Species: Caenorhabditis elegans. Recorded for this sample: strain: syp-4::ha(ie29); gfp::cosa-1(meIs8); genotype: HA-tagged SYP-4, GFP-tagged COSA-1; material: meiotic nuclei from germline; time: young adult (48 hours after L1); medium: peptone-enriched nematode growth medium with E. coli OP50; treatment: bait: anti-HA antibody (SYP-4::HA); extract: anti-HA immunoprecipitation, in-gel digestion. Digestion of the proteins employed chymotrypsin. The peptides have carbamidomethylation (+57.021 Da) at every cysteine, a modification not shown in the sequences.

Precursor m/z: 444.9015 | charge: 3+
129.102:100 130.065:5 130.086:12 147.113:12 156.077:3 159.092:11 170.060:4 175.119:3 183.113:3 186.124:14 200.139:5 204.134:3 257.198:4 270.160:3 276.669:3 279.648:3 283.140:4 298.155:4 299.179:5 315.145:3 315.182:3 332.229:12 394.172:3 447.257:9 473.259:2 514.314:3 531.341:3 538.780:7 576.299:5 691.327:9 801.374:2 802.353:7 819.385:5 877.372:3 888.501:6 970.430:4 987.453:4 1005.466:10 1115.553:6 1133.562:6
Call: AKKWQDEDGKK (99%)
Precursor error: -0.5 ppm
Intensity explained: 73%
Backbone bonds with an ion: 8 of 10
Source protein: Large ribosomal subunit protein uL3 (rpl-3, P50880)
Species: Caenorhabditis elegans
Neutral mass: 1331.683 Da
Peptide ends: one end was not made by the enzyme
Order not shown by the fragments: A1-K2, G9-K10
Identified fragments:
129.102 100 y1-H2O+
130.065 5 unknown
130.086 12 y1-NH3+
147.113 12 y1+
156.077 3 unknown
159.092 11 imm. W
170.060 4 unknown
175.119 3 unknown
183.113 3 b2-NH3+
186.124 14 unknown
200.139 5 b2+
204.134 3 unknown
257.198 4 y2-H2O+
270.160 3 unknown
276.669 3 unknown
279.648 3 y5-H2O++
283.140 4 unknown
298.155 4 unknown
299.179 5 unknown
315.145 3 unknown
315.182 3 unknown
332.229 12 y3+
394.172 3 unknown
447.257 9 y4+
473.259 2 unknown
514.314 3 b4+
531.341 3 unknown
538.780 7 unknown
576.299 5 y5+
691.327 9 y6+
801.374 2 y7-H2O+
802.353 7 y7-NH3+
819.385 5 y7+
877.372 3 unknown
888.501 6 unknown
970.430 4 unknown
987.453 4 y8-H2O+
1005.466 10 y8+
1115.553 6 y9-H2O+
1133.562 6 y9+